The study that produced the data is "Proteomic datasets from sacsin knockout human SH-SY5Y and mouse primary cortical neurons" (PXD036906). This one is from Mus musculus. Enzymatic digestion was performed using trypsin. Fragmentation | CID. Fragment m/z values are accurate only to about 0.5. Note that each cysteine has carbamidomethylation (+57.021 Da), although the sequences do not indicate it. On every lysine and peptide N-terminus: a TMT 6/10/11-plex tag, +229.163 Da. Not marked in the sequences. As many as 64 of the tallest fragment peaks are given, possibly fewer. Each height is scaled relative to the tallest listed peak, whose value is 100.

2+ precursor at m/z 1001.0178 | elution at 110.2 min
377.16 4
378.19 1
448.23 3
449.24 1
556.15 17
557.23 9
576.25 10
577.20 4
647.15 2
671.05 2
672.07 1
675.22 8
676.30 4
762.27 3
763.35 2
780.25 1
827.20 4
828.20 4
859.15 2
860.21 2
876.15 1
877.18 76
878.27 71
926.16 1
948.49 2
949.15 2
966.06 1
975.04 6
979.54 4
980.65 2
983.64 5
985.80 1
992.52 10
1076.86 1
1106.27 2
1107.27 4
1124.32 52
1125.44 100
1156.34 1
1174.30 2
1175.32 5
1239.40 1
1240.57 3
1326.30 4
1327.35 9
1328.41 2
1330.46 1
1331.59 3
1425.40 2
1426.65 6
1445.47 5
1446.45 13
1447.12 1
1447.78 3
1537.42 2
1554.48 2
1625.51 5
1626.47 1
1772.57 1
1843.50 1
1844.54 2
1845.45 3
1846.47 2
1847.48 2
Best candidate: FAQVSDPTVGVDFFSR
Assignment confidence: almost certain, 99%
Chemical formula: C89[13C]4H138N21[15N]O27
Precursor mass error: +0.2 ppm
Explained intensity: 40%
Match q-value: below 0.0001
Taxon: Mus musculus
Measured neutral mass: 2000.021 Da
Marked peaks:
556.15: y4
827.20: y7
1124.32: y10
1326.30: y12
377.16: b1
448.23: b2
576.25: b3
675.22: b4
762.27: b5
877.18: b6
1445.47: b12
1107.27: y10-NH3
860.21: b6-NH3
378.19: b1 13C
449.24: b2 13C
577.20: b3 13C
676.30: b4 13C
763.35: b5 13C